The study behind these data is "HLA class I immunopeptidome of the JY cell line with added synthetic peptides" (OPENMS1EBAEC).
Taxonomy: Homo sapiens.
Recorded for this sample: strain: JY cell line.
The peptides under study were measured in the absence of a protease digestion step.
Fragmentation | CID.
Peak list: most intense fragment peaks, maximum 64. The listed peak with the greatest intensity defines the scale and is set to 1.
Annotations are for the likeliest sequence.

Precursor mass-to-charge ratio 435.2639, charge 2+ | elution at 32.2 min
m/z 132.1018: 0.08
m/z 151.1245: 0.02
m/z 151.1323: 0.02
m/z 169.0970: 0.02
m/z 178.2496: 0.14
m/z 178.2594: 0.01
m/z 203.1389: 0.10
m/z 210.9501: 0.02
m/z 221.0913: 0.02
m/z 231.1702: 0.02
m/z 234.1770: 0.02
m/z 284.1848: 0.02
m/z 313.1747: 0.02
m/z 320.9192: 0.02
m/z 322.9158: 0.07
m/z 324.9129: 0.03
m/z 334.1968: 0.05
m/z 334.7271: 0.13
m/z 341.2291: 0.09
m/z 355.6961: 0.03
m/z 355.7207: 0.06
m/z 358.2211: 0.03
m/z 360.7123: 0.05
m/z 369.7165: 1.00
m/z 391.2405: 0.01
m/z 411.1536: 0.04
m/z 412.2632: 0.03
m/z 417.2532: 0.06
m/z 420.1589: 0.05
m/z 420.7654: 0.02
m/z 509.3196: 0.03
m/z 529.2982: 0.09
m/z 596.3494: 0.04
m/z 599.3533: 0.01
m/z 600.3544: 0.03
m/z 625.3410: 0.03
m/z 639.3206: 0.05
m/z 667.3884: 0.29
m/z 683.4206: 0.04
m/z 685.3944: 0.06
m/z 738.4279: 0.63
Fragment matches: 132.10 y1, 203.14 y2, 529.30 y6, 685.39 y7, 341.23 b3, 509.32 b5, 596.35 b6, 667.39 b7, 334.20 b7++, 738.43 b8, 369.72 b8++, 360.71 b8-H2O++, 169.10 internal PA
What it could be:
#1 LARPASAAL (99%)
Modifications: none; Theoretical neutral mass: 868.5131 Da; Bond coverage: 6 of 8; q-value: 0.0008; Protein match: Malate dehydrogenase, mitochondrial (MDH2, P40926)